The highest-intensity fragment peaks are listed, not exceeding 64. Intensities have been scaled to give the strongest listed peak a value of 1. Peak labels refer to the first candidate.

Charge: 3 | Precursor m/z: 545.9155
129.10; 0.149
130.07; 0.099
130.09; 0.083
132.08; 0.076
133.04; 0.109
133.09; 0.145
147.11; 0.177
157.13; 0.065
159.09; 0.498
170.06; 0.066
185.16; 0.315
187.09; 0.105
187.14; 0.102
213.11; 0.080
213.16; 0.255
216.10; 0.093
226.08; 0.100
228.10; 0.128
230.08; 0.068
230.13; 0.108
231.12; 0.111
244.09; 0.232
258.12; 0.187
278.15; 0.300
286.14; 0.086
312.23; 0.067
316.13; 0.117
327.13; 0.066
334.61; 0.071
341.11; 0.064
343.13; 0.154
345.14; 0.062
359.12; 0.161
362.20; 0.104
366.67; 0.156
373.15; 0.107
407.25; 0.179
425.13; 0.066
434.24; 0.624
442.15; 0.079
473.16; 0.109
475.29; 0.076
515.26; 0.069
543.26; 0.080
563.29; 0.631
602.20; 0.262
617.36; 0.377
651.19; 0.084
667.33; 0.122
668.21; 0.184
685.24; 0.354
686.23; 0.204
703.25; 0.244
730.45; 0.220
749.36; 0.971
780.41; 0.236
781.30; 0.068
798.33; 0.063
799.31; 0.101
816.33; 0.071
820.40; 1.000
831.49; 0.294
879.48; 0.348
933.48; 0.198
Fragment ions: 147.11 -> y1, 278.15 -> y2, 434.24 -> y4, 563.29 -> y5, 749.36 -> y6, 820.40 -> y7, 933.48 -> y8, 244.09 -> b2, 359.12 -> b3, 473.16 -> b4, 602.20 -> b5, 703.25 -> b6, 816.33 -> b7, 129.10 -> y1-H2O, 130.09 -> y1-NH3, 366.67 -> y6-NH3^2, 226.08 -> b2-H2O, 341.11 -> b3-H2O, 685.24 -> b6-H2O, 798.33 -> b7-H2O, 799.31 -> b7-NH3, 216.10 -> a2, 230.08 -> int(DN), 230.13 -> int(AW-CO), 231.12 -> int(VM), 258.12 -> int(AW), 286.14 -> int(EGV), 316.13 -> int(WE), 327.13 -> int(NET-H2O), 345.14 -> int(NET), 373.15 -> int(WEG), 159.09 -> immonium W
Best hit: NEDNETLAWEGVMK
P(correct): 99%
Molecular formula: C69H106N18O26S
Precursor error: +0.0 ppm
Intensity explained: 62%
Bonds covered: 11 of 13
From protein: Transient receptor potential cation channel subfamily M member 8 (TRPM8, Q7Z2W7)
Residues: 1047-1060

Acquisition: Sample from Homo sapiens. The proteins underwent trypsin digestion. Fragmentation by HCD.